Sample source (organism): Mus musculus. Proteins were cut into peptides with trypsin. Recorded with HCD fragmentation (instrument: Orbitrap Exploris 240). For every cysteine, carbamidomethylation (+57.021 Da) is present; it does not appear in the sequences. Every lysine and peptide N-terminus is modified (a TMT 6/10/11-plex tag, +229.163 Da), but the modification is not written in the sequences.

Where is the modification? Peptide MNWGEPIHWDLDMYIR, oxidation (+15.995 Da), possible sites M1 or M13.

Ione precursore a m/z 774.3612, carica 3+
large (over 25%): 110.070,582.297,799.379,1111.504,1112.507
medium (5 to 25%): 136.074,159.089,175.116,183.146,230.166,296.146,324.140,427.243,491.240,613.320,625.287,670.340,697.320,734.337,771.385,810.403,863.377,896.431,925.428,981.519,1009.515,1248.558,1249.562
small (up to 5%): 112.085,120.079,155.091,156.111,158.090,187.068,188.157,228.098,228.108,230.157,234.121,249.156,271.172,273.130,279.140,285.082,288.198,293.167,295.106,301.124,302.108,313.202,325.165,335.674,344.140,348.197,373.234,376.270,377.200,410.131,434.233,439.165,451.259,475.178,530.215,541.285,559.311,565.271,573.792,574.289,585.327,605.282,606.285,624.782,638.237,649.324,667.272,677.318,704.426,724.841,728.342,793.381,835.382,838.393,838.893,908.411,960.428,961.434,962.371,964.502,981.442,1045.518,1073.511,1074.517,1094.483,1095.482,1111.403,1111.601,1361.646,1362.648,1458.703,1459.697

The modification is on M1: M(+15.99)NWGEPIHWDLDMYIR. On the basis of y4 at 582.297, b5 at 863.377 and y8 at 1111.504, the site that fits is M1, not M13.

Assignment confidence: 99%
Ion assignments:
* 175.12 = y1
* 288.20 = y2
* 451.26 = y3
* 582.30 = y4
* 697.32 = y5
* 810.40 = y6
* 925.43 = y7
* 1111.50 = y8
* 1248.56 = y9
* 624.78 = y9^2
* 1361.65 = y10
* 1458.70 = y11
* 377.20 = b1
* 491.24 = b2
* 677.32 = b3
* 734.34 = b4
* 863.38 = b5
* 960.43 = b6
* 1073.51 = b7
* 158.09 = y1-NH3
* 271.17 = y2-NH3
* 434.23 = y3-NH3
* 565.27 = y4-NH3
* 793.38 = y6-NH3
* 908.41 = y7-NH3
* 1094.48 = y8-NH3
* 427.24 = b2-CH4SO
* 613.32 = b3-CH4SO
* 670.34 = b4-CH4SO
* 799.38 = b5-CH4SO
* 896.43 = b6-CH4SO
* 1009.52 = b7-CH4SO
* 649.32 = a3
* 835.38 = a5
* 1045.52 = a7
* 187.07 = int(GE)
* 273.13 = int(NW-CO)
* 295.11 = int(MY)
* 296.15 = int(HW-CO)
* 301.12 = int(NW)
* 302.11 = int(WD)
* 324.14 = int(HW)
* 344.14 = int(DLD)
* 348.20 = int(PIH)
* 410.13 = int(DMY)
* 439.17 = int(HWD)
* 475.18 = int(DLDM)
* 530.22 = int(WDLD)
* 110.07 = immonium H
* 112.09 = immonium R-NH3
* 136.07 = immonium Y
* 159.09 = immonium W
* 230.17 = intact tag
* 961.43 = b6 iso1
* 1074.52 = b7 iso1
* 1095.48 = y8-NH3 iso1
* 1112.51 = y8 iso1
* 1249.56 = y9 iso1
* 1362.65 = y10 iso1
* 1459.70 = y11 iso1